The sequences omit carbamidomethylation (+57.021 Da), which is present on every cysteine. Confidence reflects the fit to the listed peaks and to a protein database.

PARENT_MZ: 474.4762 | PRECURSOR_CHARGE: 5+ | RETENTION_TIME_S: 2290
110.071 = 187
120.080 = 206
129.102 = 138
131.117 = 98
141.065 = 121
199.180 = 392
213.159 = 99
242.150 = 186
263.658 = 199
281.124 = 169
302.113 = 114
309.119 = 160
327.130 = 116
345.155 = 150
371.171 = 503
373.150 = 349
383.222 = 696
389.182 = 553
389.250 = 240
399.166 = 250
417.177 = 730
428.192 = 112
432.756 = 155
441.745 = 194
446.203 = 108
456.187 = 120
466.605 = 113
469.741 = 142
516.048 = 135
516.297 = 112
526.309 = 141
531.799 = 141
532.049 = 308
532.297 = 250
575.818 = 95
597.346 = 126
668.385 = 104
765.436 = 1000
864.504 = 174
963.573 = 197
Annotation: 389.250 y3 +ITR; 526.309 y4 +H; 263.658 y4++; 597.346 y5 +A; 668.385 y6 +A; 765.436 y7 +P; 383.222 y7++; 864.504 y8 +V; 432.756 y8++; 963.573 y9 +V; 466.605 y13+++; 199.180 a2; 389.182 internal-QLM(ox); 110.071 immonium H
Best match: ILQLM(ox)DLKPSHIVVPAAHITR
Assignment confidence: fairly high, 90%
Molecular formula: C107H182N30O28S
Mass error: -0.6 ppm
Intensity explained: 46%
Cleavages seen: 8 of 20
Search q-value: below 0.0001
Precursor neutral mass: 2367.345 Da

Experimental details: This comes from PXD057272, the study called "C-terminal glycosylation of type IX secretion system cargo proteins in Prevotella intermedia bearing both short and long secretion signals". Sample source (organism): Prevotella intermedia ATCC 25611 = DSM 20706. The sample: strain: ATCC 25611; medium: brain-heart infusion and tryptic soy broth with hemin, vitamin K and cysteine; time: 24 h growth. Proteins were subjected to digestion with trypsin. Data acquired on Orbitrap Fusion Lumos.